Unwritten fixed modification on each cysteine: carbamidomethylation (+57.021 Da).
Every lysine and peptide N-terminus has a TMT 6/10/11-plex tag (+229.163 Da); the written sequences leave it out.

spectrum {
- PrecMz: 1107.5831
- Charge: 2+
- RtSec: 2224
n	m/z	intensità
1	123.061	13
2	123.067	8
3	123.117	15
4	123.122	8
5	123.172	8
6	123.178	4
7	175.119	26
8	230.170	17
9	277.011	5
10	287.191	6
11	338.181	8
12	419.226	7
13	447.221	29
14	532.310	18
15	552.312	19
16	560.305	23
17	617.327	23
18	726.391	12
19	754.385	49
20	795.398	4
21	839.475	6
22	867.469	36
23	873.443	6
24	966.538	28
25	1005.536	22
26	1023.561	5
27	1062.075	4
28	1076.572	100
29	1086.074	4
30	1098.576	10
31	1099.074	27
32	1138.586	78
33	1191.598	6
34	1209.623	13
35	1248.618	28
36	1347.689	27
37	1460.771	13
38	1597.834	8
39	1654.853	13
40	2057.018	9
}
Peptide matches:
  GCIGHIVGDAPLNETIYR (confidence 0.99)
Modifications: only the fixed ones | Share of listed intensity explained: 89% | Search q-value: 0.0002 | Residues the ladder does not order: P11-L12, N13-E14, T15-I16
Matched peaks:
175.12	y1
338.18	y2
552.31	y4
795.40	y6
1005.54	y8
1076.57	y9
1191.60	y10
1248.62	y11
1347.69	y12
1460.77	y13
1597.83	y14
1654.85	y15
287.19	b1
447.22	b2
560.31	b3
617.33	b4
754.39	b5
867.47	b6
966.54	b7
1023.56	b8
1138.59	b9
1209.62	b10
873.44	b15-H2O(2+)
419.23	a2
532.31	a3
726.39	a5
839.48	a6
1098.58	parent-H2O(2+)
1099.07	parent-NH3(2+)
230.17	cleaved tag

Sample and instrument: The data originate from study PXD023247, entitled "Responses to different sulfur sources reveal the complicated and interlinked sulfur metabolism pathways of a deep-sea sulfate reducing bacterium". The specimen is from Oceanidesulfovibrio marinus. Experimental condition: run type: fraction series; strain: CS1; material: cells. Proteins were cut into peptides with trypsin. Note that the data were acquired on Q Exactive Plus with HCD fragmentation.